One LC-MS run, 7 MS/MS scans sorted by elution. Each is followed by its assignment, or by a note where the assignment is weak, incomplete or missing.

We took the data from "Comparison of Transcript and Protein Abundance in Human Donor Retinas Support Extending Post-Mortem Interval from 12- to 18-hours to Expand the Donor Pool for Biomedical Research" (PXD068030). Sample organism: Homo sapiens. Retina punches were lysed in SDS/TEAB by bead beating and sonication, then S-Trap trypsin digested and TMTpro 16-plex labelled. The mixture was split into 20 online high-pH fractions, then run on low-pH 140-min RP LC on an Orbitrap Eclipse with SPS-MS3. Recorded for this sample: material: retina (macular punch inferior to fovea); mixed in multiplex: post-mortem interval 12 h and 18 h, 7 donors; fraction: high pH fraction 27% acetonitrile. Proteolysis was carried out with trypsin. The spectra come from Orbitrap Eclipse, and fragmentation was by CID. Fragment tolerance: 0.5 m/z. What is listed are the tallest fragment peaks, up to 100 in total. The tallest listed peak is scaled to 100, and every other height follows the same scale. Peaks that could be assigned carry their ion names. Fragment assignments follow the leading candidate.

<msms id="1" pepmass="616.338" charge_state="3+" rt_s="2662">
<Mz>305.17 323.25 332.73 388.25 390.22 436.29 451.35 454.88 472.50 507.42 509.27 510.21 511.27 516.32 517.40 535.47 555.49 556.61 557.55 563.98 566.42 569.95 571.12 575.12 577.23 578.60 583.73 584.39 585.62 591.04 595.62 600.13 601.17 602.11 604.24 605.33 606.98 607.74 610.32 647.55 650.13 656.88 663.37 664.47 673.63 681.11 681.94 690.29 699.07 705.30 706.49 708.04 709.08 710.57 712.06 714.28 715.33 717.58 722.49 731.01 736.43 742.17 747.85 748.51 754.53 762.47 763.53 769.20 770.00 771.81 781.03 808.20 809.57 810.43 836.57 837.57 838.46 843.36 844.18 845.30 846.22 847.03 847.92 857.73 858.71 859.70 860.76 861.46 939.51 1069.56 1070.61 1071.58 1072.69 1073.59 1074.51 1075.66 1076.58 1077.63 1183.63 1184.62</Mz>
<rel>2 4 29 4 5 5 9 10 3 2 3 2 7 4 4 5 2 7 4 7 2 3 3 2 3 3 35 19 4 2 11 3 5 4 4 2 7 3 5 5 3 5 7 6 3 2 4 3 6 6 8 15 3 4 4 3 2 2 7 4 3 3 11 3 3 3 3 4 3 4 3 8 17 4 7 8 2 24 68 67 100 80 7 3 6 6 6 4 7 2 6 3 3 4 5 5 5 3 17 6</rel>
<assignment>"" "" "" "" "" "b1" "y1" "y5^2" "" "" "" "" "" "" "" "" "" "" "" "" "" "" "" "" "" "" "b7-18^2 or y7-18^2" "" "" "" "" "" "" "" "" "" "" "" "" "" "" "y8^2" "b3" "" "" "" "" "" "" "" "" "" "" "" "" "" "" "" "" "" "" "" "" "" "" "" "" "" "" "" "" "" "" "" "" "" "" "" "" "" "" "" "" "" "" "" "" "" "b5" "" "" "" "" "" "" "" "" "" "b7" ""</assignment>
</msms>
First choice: [+304.2071]-MVQFEEN[+0.9840]GRK[+304.2071]
Estimated probability: 55%

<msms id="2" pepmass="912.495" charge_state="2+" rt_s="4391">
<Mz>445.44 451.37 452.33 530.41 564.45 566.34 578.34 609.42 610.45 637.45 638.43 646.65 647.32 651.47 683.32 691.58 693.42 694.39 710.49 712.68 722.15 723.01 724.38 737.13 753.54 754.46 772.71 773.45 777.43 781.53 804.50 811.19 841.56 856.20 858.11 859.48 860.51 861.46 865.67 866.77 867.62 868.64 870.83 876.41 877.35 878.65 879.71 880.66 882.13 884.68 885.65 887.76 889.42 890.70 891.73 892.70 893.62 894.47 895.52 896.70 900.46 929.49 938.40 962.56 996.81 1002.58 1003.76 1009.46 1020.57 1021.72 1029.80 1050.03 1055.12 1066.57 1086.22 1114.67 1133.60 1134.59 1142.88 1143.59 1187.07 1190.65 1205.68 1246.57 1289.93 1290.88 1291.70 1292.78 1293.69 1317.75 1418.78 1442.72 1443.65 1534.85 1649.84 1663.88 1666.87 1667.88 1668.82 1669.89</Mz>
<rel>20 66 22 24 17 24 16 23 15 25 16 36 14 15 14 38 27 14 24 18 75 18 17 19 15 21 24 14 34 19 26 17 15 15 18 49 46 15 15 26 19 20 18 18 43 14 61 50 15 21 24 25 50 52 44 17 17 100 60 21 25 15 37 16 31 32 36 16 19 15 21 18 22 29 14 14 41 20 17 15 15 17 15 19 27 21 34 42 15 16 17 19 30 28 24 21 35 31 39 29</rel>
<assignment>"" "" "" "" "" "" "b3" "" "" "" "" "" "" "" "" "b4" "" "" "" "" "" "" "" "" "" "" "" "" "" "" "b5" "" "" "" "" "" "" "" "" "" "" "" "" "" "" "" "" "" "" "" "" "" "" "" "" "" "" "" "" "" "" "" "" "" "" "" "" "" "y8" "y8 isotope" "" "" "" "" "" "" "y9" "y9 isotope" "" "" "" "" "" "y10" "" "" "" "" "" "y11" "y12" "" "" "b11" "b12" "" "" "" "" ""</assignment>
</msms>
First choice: [+304.2071]-TTAILTNTWLDDR
Estimated probability: 75%

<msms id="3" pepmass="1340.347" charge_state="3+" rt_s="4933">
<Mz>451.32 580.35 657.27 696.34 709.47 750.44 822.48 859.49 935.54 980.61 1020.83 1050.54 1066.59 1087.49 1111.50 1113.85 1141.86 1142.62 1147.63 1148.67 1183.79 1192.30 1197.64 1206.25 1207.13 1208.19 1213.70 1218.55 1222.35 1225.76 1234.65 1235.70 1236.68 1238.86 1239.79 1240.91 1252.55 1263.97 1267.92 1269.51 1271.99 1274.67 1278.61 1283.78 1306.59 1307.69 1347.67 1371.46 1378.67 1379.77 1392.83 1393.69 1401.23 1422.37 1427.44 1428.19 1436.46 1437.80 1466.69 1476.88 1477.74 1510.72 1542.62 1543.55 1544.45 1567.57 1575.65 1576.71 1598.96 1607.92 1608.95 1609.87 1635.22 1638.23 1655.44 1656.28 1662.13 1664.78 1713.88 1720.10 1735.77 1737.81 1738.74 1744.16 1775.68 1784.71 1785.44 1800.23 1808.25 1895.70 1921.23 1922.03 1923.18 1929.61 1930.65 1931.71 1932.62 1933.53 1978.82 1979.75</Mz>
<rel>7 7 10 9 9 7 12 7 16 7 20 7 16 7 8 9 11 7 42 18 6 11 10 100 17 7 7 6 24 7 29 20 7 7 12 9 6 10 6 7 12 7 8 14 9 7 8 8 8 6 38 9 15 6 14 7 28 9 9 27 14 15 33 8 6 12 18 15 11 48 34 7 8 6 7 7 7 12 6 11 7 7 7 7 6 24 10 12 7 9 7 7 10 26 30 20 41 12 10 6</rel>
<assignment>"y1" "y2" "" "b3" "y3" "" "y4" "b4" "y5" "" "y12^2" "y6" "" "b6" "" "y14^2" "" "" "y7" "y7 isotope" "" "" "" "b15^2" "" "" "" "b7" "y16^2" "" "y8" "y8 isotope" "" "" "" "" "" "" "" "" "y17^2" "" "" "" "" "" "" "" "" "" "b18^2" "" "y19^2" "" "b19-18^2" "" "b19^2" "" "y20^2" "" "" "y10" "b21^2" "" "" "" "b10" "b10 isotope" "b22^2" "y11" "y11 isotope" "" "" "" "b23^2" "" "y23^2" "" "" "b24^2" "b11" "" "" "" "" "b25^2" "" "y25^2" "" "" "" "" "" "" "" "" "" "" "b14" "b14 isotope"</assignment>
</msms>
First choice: [+304.2071]-DIYYNNMEEVC[+57.0215]GGEK[+304.2071]PYLSPDILEEK[+304.2071] selected as M+1
Estimated probability: 98%

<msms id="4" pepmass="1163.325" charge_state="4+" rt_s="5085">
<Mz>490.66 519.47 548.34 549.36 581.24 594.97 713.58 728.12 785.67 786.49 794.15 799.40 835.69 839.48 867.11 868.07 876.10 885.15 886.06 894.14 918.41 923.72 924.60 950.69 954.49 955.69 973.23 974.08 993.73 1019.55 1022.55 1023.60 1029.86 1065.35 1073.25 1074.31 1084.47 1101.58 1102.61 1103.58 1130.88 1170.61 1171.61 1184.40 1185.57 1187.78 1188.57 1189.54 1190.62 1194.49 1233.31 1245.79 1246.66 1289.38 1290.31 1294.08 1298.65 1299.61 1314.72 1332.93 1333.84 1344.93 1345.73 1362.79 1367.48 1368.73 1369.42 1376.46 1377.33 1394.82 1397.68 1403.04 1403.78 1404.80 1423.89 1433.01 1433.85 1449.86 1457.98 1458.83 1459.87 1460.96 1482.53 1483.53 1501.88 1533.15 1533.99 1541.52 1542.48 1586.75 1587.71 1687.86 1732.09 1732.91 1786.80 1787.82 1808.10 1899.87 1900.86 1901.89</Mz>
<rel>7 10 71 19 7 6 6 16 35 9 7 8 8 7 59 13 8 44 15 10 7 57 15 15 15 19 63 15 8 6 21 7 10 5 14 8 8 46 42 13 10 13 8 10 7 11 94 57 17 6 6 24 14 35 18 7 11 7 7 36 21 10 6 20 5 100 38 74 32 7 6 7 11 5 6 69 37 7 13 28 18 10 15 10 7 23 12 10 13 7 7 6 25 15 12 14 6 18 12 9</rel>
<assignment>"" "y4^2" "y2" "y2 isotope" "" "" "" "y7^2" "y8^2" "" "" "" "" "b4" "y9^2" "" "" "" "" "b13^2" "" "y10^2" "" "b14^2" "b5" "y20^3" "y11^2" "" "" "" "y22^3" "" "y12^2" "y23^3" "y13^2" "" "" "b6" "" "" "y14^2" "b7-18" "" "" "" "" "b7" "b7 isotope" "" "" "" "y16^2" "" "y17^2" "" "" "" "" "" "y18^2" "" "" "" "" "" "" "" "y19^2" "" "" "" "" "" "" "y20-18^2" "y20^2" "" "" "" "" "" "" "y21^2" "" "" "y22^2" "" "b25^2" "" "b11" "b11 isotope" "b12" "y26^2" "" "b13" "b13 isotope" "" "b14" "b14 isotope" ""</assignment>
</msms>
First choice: [+304.2071]-INC[+57.0215]FDFSPN[+0.9840]GETVISSSDDDSIVLYDC[+57.0215]QEGK[+304.2071]PK[+304.2071]
Estimated probability: 90%

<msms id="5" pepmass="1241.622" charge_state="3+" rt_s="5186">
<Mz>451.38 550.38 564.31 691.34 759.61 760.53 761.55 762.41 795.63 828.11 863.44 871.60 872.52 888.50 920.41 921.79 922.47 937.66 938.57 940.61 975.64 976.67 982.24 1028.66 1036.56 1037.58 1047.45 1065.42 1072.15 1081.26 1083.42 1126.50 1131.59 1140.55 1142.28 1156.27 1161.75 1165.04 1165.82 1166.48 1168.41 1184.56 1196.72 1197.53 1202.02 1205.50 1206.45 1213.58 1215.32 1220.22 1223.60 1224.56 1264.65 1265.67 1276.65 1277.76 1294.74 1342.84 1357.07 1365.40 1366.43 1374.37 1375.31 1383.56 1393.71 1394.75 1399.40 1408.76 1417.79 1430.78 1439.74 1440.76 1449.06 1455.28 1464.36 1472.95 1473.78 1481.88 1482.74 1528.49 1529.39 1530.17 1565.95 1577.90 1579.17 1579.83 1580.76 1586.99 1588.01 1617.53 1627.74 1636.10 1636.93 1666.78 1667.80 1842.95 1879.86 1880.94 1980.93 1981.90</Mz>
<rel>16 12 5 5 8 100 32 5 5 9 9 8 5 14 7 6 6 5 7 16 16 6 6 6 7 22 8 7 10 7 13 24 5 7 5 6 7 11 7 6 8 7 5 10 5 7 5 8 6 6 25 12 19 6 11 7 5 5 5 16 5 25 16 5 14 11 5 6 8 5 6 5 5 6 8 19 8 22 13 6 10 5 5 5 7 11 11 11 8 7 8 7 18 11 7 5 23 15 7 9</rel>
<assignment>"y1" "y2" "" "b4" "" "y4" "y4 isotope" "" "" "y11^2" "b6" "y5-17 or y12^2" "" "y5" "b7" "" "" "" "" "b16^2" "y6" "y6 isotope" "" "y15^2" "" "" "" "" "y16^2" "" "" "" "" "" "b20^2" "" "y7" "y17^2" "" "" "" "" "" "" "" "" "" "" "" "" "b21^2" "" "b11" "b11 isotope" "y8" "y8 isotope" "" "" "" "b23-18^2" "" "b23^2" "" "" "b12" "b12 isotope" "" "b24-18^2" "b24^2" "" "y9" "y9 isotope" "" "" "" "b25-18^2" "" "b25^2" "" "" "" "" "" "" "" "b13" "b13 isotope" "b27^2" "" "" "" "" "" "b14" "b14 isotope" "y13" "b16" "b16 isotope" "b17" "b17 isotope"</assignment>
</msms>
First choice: [+304.2071]-ALSDGN[+0.9840]GSSGIEWSNVTSSQYDWSQPIVK[+304.2071] selected as M+1
Estimated probability: 90%

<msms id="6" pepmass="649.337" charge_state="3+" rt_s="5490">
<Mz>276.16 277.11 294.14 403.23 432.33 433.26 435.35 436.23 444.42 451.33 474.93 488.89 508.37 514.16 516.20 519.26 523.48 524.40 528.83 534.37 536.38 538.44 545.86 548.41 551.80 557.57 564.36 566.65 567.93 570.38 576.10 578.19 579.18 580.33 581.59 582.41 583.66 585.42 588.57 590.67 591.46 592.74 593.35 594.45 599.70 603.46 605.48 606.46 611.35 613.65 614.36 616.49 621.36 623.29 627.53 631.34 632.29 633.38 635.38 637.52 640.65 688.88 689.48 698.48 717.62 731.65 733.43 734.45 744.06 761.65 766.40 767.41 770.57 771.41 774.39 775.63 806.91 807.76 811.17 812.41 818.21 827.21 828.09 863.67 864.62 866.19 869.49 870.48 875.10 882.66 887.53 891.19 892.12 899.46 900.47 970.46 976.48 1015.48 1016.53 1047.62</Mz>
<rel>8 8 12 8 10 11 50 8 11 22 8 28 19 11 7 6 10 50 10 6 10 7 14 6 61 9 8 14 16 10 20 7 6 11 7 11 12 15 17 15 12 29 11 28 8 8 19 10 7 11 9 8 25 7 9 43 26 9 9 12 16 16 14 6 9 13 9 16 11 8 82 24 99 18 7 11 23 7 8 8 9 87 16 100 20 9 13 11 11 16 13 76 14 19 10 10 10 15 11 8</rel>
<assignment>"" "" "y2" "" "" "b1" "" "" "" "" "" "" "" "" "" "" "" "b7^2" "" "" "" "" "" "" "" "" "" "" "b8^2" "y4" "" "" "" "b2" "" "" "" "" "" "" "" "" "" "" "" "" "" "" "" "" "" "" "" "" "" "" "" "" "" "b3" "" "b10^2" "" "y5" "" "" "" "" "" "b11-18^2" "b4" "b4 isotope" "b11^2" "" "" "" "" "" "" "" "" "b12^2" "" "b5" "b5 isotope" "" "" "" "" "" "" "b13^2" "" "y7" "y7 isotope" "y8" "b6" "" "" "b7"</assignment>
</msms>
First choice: [+304.2071]-QFGEPLASNQYLQF
Estimated probability: 90%

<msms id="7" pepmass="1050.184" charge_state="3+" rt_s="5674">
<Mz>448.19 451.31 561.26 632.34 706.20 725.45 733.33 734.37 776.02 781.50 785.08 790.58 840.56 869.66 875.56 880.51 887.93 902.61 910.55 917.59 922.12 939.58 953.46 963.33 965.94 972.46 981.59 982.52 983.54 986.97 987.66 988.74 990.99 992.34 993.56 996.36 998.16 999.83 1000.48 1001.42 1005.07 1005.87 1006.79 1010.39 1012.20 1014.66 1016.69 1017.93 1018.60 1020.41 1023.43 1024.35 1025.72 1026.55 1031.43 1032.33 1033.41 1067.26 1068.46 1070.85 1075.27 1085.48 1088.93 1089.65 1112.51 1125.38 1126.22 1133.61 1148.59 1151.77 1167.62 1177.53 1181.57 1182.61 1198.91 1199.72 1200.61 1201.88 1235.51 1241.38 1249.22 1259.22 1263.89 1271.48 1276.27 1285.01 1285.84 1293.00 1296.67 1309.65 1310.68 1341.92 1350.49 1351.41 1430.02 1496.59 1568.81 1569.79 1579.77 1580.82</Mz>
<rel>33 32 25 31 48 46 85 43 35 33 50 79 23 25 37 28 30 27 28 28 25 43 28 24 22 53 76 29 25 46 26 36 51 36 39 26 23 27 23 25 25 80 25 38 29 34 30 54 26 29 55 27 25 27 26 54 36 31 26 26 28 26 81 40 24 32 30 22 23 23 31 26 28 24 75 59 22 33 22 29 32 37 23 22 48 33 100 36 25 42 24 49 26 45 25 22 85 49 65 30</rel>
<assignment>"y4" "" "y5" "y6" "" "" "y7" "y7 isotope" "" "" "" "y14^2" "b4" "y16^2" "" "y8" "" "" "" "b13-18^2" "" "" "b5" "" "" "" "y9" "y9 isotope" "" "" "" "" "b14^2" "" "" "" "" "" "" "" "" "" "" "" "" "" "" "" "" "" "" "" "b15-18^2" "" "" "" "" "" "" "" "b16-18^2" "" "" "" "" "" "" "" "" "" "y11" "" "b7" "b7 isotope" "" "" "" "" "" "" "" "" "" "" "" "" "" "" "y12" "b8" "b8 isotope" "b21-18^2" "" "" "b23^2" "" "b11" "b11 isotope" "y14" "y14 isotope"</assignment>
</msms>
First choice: [+304.2071]-EM[+15.9949]QMIDLQTGTPWESVTFTALGTDR selected as M+1
Estimated probability: 65%
Lower-ranked matches: [+304.2071]-EMQM[+15.9949]IDLQTGTPWESVTFTALGTDR selected as M+1 35%